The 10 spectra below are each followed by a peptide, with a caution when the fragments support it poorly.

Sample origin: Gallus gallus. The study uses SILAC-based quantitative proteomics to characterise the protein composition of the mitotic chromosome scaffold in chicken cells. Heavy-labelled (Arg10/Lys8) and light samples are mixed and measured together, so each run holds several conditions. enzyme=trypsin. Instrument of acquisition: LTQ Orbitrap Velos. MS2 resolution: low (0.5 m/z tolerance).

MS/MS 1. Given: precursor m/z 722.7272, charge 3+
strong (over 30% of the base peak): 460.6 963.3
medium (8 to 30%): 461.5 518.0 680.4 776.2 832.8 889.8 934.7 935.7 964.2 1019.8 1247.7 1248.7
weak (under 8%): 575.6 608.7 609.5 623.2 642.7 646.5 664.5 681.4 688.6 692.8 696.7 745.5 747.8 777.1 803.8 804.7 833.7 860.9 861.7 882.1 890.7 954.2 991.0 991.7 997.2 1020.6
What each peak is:
b9++: 460.6
y6-H2O: 646.5
y6: 664.5
y17++: 963.3
y11: 1247.7
y11 M+1: 1248.7
What it could be: {"IGALTHRVAPDEELTFGAIR": "55%"}
Precursor neutral mass: 2165.160 Da

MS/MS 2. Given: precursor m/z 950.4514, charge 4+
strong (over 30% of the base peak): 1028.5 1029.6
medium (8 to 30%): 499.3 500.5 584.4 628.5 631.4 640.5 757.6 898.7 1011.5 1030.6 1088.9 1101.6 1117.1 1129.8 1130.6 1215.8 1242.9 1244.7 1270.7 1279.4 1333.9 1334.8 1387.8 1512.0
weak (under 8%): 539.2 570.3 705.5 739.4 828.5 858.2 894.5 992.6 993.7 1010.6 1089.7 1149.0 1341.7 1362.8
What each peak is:
y4 or b5: 499.3
y5: 628.5
y6-H2O: 739.4
y6: 757.6
y9-H2O: 1010.6
y9-NH3: 1011.5
y9: 1028.5
y9 M+1: 1029.6
b20++: 1101.6
y10: 1129.8
b21-H2O++: 1149.0
y11: 1242.9
b23++: 1279.4
y24++: 1387.8
What it could be: {"SLQGLPEDGKDESPEEQQSM[Oxidation]LLEITPSSEENPLR": "85%"}
Modified residues: oxidation on M20
Elemental formula: C158H256N42O64S
Cleavages seen: 7 of 33
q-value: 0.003
Precursor neutral mass: 3797.776 Da
Stretches of unproven order: S1-K10, D11-M20, L21-E23, P26-S28, E30-R34

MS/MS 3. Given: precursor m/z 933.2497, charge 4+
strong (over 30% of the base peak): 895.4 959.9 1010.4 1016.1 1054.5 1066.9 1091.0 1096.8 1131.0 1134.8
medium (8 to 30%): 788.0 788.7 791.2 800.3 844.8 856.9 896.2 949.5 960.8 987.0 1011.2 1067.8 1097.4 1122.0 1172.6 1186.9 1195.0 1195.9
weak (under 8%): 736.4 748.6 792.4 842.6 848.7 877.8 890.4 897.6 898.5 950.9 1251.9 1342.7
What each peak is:
y14++: 788.0
b14++: 800.3
b15++: 856.9
y16++: 895.4
y17++: 959.9
y18++: 1010.4
y19++: 1066.9
y29+++: 1096.8
y20++: 1131.0
y21++: 1195.0
b12: 1342.7
What it could be: {"SEILQDSLTNKIQQLTETLNSISSEKDLLLAER": "90%"}
Modified residues: none
Elemental formula: C159H273N43O59
Cleavages seen: 8 of 32
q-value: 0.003
Precursor neutral mass: 3728.970 Da
Stretches of unproven order: S1-L4, Q5-I12, T18-L19, N20-R33

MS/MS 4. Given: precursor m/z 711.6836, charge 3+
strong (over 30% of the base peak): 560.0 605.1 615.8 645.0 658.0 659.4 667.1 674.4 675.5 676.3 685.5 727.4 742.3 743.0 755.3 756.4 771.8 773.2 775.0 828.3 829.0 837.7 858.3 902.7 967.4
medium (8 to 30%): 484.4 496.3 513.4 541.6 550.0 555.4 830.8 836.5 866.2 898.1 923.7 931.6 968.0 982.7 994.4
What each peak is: -
What it could be: unassigned
Precursor neutral mass: 2132.029 Da

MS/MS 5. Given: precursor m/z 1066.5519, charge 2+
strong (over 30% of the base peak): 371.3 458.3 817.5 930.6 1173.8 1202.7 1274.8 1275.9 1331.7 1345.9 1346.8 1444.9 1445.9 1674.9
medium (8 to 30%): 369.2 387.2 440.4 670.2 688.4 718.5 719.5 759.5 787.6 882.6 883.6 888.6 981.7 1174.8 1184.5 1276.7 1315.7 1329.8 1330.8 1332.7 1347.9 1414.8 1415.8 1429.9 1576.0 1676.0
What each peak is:
y4-H2O: 440.4
y4: 458.3
b6-H2O: 670.2
b6: 688.4
y6: 718.5
a7: 759.5
b7: 787.6
y7: 817.5
y8: 930.6
y17++: 981.7
y10: 1173.8
y10 M+1: 1174.8
b11: 1202.7
y11: 1274.8
y11 M+1: 1275.9
b12: 1315.7
y12: 1345.9
y12 M+1: 1346.8
b13: 1414.8
b13 M+1: 1415.8
y13: 1444.9
y13 M+1: 1445.9
y14: 1576.0
b15: 1674.9
b15 M+1: 1676.0
What it could be: {"AVEEQMVATKDIVMEPTIK": "99%"}
Modified residues: none
Elemental formula: C92H158N22O31S2
Cleavages seen: 10 of 18
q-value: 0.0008
Precursor neutral mass: 2131.089 Da
Stretches of unproven order: A1-V2, E3-Q5, K10-D11, M14-E15, P16-K19

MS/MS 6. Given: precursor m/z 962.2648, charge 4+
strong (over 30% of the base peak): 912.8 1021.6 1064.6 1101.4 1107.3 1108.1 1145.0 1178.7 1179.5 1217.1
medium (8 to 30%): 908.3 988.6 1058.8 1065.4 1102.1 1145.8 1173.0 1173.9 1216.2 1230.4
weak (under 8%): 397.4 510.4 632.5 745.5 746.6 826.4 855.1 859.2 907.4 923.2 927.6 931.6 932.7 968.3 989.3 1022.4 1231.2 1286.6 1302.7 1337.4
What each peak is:
b5-H2O: 510.4
y5: 632.5
y6: 745.5
y6 M+1: 746.6
y7-H2O: 826.4
y8: 931.6
y8 M+1: 932.7
y25+++: 988.6
y26+++: 1021.6
y27+++: 1064.6
y28+++: 1107.3
y29+++: 1145.0
y20++: 1173.0
y30+++: 1178.7
y31+++: 1216.2
y11: 1302.7
What it could be: {"SLLTIQEVDEFLIQLSKLTKEDDQQSVLQDITR": "90%"}
Modified residues: none
Elemental formula: C168H281N43O59
Cleavages seen: 12 of 32
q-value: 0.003
Precursor neutral mass: 3845.030 Da
Stretches of unproven order: S1-L2, D9-I13, Q14-D22, D23-Q25, S26-V27, Q29-R33

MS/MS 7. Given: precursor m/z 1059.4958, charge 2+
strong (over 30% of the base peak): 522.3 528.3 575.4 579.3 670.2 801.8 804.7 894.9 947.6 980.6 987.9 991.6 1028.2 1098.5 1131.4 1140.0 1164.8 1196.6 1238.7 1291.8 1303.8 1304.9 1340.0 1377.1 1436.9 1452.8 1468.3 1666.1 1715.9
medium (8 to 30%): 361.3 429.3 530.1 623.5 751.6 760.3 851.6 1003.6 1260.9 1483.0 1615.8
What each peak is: -
What it could be: no reliable match
Precursor neutral mass: 2116.977 Da

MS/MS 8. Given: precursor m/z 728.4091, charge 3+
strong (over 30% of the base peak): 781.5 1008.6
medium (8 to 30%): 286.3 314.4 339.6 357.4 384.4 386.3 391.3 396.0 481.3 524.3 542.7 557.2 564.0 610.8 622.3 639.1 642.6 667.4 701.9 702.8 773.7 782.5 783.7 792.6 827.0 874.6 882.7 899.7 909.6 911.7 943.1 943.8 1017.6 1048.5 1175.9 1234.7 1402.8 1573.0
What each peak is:
y3: 386.3
y7++: 391.3
b9++: 524.3
y6-NH3: 667.4
b12++: 701.9
y7: 781.5
y7 M+1: 782.5
b16++: 899.7
y8: 909.6
y9: 1008.6
b10: 1175.9
b12: 1402.8
What it could be: {"KRPAPQQLQQVQPQAVPNR": "90%"}
Modified residues: none
Elemental formula: C94H159N33O27
Cleavages seen: 5 of 18
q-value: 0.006
Precursor neutral mass: 2182.205 Da
Stretches of unproven order: K1-Q9, P13-V16, P17-R19

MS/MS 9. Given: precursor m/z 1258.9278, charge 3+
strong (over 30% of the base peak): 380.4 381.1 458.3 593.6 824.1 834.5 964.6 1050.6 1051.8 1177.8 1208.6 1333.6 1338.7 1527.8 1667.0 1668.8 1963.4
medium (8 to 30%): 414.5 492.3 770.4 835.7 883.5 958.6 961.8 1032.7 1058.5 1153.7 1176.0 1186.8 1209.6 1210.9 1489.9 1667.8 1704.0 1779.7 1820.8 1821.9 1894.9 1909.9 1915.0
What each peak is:
y4: 492.3
y5: 593.6
y7: 834.5
y9: 1050.6
y11: 1208.6
y11 M+1: 1209.6
b21-H2O++: 1210.9
b14: 1667.0
b15: 1779.7
What it could be: {"QILQPLQEDEDEEVLEVEETAEGTSEQITGM[Oxidation]LR": "60%"}
Precursor neutral mass: 3773.762 Da

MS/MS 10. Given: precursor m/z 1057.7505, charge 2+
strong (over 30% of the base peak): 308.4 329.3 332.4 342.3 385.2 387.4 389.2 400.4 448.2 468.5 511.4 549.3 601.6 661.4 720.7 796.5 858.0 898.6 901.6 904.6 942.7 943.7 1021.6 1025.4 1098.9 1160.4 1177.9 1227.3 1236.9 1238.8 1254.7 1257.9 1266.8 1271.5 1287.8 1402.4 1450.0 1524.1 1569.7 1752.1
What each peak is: -
What it could be: not identified
Precursor neutral mass: 2113.486 Da